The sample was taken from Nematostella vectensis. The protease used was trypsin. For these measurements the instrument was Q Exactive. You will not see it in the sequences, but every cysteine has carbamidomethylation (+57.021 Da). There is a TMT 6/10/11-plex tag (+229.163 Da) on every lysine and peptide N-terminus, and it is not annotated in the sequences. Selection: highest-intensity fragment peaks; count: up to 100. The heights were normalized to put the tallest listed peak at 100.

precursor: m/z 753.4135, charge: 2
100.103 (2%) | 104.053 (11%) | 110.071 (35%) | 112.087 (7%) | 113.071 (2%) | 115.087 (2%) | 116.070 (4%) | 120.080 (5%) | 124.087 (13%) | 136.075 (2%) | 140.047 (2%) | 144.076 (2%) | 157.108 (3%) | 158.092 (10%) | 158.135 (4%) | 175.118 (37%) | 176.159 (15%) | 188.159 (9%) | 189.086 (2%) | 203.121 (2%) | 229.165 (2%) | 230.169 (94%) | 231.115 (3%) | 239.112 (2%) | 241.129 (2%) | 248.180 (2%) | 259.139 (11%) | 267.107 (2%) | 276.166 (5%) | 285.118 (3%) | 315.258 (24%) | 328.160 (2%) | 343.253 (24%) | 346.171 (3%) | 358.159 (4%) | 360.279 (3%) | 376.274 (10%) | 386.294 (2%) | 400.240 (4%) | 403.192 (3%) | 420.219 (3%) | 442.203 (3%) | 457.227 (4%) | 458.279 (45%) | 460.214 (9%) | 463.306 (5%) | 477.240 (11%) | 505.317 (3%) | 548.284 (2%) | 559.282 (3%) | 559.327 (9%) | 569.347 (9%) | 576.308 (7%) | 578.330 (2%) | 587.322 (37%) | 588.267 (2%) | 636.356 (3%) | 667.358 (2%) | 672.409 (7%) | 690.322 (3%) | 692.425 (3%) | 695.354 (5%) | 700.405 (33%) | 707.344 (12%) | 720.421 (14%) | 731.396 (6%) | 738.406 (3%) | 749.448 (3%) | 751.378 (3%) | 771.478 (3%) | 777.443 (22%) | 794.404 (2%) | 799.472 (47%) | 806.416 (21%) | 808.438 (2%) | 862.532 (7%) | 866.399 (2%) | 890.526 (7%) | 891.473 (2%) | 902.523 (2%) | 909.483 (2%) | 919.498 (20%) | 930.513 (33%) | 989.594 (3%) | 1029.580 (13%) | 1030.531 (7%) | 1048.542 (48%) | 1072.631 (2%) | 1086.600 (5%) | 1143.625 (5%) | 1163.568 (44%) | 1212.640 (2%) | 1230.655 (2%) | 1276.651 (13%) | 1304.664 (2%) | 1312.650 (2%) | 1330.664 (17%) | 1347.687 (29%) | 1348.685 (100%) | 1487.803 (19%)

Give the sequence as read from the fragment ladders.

With m/z 753.4135 and charge 2+, the precursor has a neutral mass of 1504.812 Da.

Beginning at water plus a proton (19.018), read the y ions from the C-terminus:
y1 175.118: +156.100 = R
y2 276.166: +101.048 = T
y4 420.219: +144.053 = maybe G + S; order not shown
y5 477.240: +57.021 = G
y6 576.308: +99.068 = V
y7 707.344: +131.036 = M
y8 806.416: +99.072 = V
y9 919.498: +113.082 = L/I
y10 1048.542: +129.044 = E
y11 1163.568: +115.026 = D
MH+ minus the last y ion: 342.25 = L/I with the terminal +229.16

We read the b series from the N-terminus, starting from a proton (1.007):
b1 343.253: +342.246 = L/I with the terminal +229.16
b2 458.279: +115.026 = D
b3 587.322: +129.043 = E
b4 700.405: +113.083 = L/I
b5 799.472: +99.067 = V
b6 930.513: +131.041 = M
b7 1029.580: +99.067 = V
b8 1086.600: +57.020 = G
b9 1143.625: +57.025 = G
b10 1230.655: +87.030 = S
End of the b ladder to MH+ - H2O: 257.15 = maybe R + T; order not shown

We match the spectrum to IDEIVMVGGSTR, calculated mass 1504.812 Da. The ladders do not distinguish L from I.

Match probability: 99%
Matched peaks: Imm-M at 104.053, Imm-R-17 at 112.087, y1-18 at 157.108, y1-17 at 158.092, y1 at 175.118, ST internal at 189.086, VM-28 internal at 203.121, whole tag at 230.169, VM internal at 231.115, y2-17 at 259.139, y2 at 276.166, a1 at 315.258, b1 at 343.253, y3-17 at 346.171, DEI internal at 358.159, y4-17 at 403.192, y4 at 420.219, DEIV internal at 457.227, b2 at 458.279, y5-17 at 460.214, y5 at 477.240, y6-17 at 559.282, a3 at 559.327, y6 at 576.308, b3 at 587.322, a4 at 672.409, y7-17 at 690.322, b4 at 700.405, y7 at 707.344, a5 at 771.478, b5 at 799.472, y8 at 806.416, a6 at 902.523, y9 at 919.498, b6 at 930.513, b7 at 1029.580, y10-18 at 1030.531, y10 at 1048.542, b8 at 1086.600, b9 at 1143.625, y11 at 1163.568, b10-18 at 1212.640, b10 at 1230.655